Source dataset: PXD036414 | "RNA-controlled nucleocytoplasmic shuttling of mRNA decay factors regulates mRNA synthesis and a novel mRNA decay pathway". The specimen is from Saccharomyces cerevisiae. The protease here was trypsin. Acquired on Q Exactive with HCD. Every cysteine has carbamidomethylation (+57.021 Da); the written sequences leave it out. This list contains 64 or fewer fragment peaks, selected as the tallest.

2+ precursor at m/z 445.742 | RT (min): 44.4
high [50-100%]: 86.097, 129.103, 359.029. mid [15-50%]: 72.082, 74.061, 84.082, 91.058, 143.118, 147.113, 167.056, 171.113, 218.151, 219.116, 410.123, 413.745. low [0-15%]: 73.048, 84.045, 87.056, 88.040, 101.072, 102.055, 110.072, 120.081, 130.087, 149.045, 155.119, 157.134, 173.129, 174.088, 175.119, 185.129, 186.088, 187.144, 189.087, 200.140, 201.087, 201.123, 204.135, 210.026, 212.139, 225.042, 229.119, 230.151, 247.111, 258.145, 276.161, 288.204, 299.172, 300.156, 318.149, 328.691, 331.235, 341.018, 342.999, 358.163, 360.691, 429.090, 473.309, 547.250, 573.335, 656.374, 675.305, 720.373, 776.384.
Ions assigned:
- y1 +K, 147.113
- y2 +G, 204.135
- y6, 573.335
- y7 +M[Oxidation], 720.373
- y7^2, 360.691
- b2 +GL, 171.113
- b3 +M[Oxidation], 318.149
- y1-H2O, 129.103
- y1-NH3, 130.087
- y7-CH4SO, 656.374
- y7-CH4SO^2, 328.691
- a2, 143.118
- p-CH4SO^2, 413.745
- imm. K-NH3, 84.082
- imm. L/I, 86.097
Possible peptides:
1. GLM[Oxidation]KPSGGK | 0.98
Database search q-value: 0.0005
Protein match: T-complex protein 1 subunit theta (CCT8, P47079)
Position in protein: 410-418
Protein's organism: Saccharomyces cerevisiae
Observed mass: 889.469 Da
Stretches of unproven order: G1-L2, K4-G7